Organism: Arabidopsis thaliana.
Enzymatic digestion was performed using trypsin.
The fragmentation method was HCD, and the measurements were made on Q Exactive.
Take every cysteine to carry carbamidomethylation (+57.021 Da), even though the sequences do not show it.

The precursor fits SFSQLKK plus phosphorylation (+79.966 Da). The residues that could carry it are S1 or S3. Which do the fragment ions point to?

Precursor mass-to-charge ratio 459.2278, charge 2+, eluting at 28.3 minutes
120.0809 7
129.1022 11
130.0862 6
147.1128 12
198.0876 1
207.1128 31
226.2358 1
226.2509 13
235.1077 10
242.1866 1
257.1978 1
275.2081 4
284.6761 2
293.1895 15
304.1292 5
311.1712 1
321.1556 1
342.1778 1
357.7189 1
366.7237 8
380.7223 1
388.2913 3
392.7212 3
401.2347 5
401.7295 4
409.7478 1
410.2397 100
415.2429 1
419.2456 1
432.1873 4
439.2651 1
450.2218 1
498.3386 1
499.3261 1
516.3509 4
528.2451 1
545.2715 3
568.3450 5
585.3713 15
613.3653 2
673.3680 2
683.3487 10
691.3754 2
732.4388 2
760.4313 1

The site turns out to be S3: SFS[+79.9663]QLKK. When tested against b2 at 235.1077, y5^2 at 342.1778 and y5 at 683.3487, the placement at S3 holds and the placement at S1 does not.

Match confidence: near certain
Peak annotations: 120.0809 (Imm-F); 129.1022 (y1-18); 130.0862 (y1-17); 147.1128 (y1); 207.1128 (a2); 235.1077 (b2); 242.1866 (internal LK); 257.1978 (y2-18); 275.2081 (y2); 293.1895 (y5-98^2); 304.1292 (b3-98); 342.1778 (y5^2); 366.7237 (y6-98^2); 388.2913 (y3); 410.2397 (p-98^2); 432.1873 (b4-98); 450.2218 (p-18^2); 498.3386 (y4-18); 499.3261 (y4-17); 516.3509 (y4); 545.2715 (b5-98); 585.3713 (y5-98); 673.3680 (b6-98); 683.3487 (y5); 732.4388 (y6-98)